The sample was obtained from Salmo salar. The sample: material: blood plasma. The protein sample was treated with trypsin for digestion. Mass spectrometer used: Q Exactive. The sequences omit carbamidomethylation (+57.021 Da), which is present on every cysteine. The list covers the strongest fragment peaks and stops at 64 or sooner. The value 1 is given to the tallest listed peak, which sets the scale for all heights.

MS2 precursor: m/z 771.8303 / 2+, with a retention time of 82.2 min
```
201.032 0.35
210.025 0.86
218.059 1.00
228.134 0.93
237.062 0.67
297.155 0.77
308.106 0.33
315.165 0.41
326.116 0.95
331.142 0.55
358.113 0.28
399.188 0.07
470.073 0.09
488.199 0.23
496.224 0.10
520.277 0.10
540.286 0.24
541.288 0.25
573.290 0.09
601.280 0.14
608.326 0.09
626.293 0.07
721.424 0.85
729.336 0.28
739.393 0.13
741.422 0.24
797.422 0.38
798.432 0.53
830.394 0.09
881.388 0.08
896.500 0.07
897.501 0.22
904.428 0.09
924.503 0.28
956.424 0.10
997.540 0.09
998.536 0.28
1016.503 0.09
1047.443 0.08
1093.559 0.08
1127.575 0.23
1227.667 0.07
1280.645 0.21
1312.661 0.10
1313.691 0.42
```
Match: DKEDLQTGCLGCF (90%)
Calculated mass: 1541.6490 Da; Precursor mass error: -1.9 ppm; Cleavages seen: 6 of 12; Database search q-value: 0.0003; Neutral mass: 1541.646 Da
Marked peaks:
y2 326.116
y2-H2O 308.106
b6 729.336
b4 488.199
b5 601.280
y4 496.224
b7 830.394
a5 573.290
b9 1047.443
Probable co-eluting peptide: VQSVETVGSLYVMK (2+, m/z 770.41): b2 228.134, b3 315.165, y4 540.286, y7 797.422, y9 997.540